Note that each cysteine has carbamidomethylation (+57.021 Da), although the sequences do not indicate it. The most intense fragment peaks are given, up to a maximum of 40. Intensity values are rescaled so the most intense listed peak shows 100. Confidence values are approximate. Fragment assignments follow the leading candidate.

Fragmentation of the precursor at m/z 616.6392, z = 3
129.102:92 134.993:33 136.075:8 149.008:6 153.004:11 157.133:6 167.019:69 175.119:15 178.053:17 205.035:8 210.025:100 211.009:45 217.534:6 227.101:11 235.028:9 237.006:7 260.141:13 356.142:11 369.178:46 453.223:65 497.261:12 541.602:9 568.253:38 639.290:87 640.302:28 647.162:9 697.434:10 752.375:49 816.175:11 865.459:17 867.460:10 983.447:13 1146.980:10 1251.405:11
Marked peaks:
175.119 y1
453.223 y3
568.253 y4
639.290 y5
752.375 y6
865.459 y7
260.141 b2
983.447 b9
356.142 int PEE
369.178 int PGVD
Best hit: MKPGVDPEEIIADMFR, probability 0.90
Modifications: none
Formula: C81H130N20O25S2
Monoisotopic mass: 1846.8957 Da
Share of listed intensity explained: 40%
Taxon: Salmo salar
Order taken from the database: M1-K2, P3-E9, M14-F15

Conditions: Source organism: Salmo salar. The study tested how diets with graded levels of black soldier fly larvae meal or paste, replacing part of the protein of a fishmeal and plant protein control diet, affect gut health, immune response and the skin mucus proteome of pre-smolt Atlantic salmon. Seven diets (two controls, three larvae meal levels, two larvae paste levels) were fed to triplicate tanks for seven weeks, and skin mucus from three fish per diet was analysed by label-free proteomics. Conditions of this sample: material: skin mucus; time: 7 weeks of feeding. Protease used: trypsin. The spectra come from Q Exactive, and fragmentation was by HCD.